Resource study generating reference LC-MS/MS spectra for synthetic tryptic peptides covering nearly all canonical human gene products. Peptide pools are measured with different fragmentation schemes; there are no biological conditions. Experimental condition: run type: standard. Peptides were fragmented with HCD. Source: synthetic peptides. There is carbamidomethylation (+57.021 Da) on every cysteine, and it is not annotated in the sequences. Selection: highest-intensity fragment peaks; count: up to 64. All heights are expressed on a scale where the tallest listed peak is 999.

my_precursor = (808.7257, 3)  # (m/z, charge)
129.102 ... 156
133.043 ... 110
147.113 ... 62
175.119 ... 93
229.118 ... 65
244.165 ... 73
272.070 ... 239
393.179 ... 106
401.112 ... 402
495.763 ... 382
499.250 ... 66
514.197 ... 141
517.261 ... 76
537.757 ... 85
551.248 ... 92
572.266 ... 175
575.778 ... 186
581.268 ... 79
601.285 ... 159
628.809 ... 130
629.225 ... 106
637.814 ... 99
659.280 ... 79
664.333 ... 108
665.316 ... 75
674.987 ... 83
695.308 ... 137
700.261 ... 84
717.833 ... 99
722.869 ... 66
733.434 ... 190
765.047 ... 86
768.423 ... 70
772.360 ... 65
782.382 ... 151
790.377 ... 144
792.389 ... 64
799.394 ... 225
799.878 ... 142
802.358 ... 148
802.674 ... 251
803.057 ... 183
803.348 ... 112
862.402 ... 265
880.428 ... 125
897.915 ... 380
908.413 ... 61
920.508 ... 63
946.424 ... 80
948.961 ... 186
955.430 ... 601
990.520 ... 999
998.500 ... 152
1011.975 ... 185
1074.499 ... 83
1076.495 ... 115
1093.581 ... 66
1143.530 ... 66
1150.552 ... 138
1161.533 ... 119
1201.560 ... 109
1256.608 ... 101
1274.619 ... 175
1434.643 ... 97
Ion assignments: {"y1": 175.12, "y6": 733.43, "y8": 990.52, "y8++": 495.76, "y9": 1150.55, "y9++": 575.78, "y16++": 880.43, "y17++": 948.96, "y18++": 998.50, "y21+++": 765.05, "b6": 665.32, "b11": 1074.50, "b11++": 537.76, "b12": 1161.53, "b12++": 581.27, "b13": 1274.62, "b13++": 637.81, "b14": 1434.64, "b14++": 717.83, "y14-H2O++": 799.39, "b12-H2O": 1143.53, "b12-H2O++": 572.27, "b13-H2O": 1256.61, "b13-H2O++": 628.81, "precursor-NH3+++": 803.06, "int EV": 229.12, "imm C(cam)": 133.04}
Likeliest peptide: MPAEVHGSPPASLCPCPSVKFR (good, 90%)
Mods: only the fixed ones
Mass error: +0.2 ppm
Share of listed intensity explained: 46%
Bonds covered: 10 of 21
Neutral mass: 2423.155 Da
Residues the ladder does not order: P2-E4, G7-A11, P15-C16, P17-F21